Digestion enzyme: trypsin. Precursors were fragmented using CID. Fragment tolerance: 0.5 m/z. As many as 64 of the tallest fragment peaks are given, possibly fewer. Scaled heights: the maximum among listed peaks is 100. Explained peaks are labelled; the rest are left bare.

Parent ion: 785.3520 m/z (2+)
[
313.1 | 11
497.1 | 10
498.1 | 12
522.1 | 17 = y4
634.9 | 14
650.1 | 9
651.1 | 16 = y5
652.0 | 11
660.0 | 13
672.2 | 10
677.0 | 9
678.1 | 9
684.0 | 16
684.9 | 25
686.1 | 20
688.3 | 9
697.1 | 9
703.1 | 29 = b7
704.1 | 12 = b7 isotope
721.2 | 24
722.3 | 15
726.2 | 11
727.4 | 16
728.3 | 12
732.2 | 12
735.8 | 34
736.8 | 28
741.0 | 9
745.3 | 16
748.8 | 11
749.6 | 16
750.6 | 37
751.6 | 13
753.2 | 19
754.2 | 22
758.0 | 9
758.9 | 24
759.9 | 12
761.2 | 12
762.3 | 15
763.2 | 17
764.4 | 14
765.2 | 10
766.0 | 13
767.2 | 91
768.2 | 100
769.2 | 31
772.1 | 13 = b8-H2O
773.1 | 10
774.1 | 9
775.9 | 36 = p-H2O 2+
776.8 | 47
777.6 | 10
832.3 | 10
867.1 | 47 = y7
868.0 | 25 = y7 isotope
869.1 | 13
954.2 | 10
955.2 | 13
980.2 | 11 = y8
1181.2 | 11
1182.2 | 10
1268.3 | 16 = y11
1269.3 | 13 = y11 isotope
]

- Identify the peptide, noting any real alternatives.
  DSVSSNLSEEDM[+15.9949]LK
Confidence: very high, 99%
Could also be: -

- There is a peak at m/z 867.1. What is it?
  The peak at m/z 867.1 belongs to y7, i.e. the last 7 residues (SEEDMLK), charge 1+.

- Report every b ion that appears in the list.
  b7.